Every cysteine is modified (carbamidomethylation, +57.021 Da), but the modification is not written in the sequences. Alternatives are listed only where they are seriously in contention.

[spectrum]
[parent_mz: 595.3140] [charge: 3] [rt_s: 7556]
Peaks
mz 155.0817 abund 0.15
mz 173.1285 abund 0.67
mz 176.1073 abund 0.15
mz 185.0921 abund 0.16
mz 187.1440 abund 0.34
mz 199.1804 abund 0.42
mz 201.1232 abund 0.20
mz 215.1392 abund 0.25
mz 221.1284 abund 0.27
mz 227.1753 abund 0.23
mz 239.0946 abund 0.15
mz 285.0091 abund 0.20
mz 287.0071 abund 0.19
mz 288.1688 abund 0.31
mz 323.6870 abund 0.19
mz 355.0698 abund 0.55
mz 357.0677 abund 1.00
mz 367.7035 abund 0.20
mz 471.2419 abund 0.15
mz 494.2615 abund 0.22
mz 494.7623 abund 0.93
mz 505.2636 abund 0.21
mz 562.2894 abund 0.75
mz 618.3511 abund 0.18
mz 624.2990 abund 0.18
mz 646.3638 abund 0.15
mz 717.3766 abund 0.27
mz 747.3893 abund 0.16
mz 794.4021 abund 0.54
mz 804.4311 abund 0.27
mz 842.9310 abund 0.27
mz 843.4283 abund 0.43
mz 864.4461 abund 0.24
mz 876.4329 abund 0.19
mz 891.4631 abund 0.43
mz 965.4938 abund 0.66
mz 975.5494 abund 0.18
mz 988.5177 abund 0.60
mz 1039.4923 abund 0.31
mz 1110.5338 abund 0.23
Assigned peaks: 562.2894 y15+++, 794.4021 y14++, 843.4283 y15++ isotope, 1039.4923 y8, 842.9310 y15++, 1110.5338 y9, 505.2636 y4, 876.4329 y7, 624.2990 y10++, 618.3511 y5, 747.3893 y6
Match: VPGLVAHAYEELTQEK
How sure: 99%
PTMs: none
Formula: C80H126N20O26
Calculated monoisotopic mass: 1782.9152 Da
Mass error: +2.8 ppm
Bond coverage: 9 of 15
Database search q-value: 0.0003
Protein match: citrate synthase (unknown stereospecificity) (gltA, O66541)
Observed mass: 1782.920 Da
Residues the ladder does not order: G3-A6, T13-K16

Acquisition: Taxonomy: Aquifex aeolicus. Sample details: strain: VF5; material: cells; medium: SME mineral medium with thiosulfate under H2/CO2; time: late exponential phase; extract: total protein extract (5% SDS), S-Trap digestion. Proteolytic enzyme: trypsin. Spectra were recorded on Q Exactive using HCD fragmentation.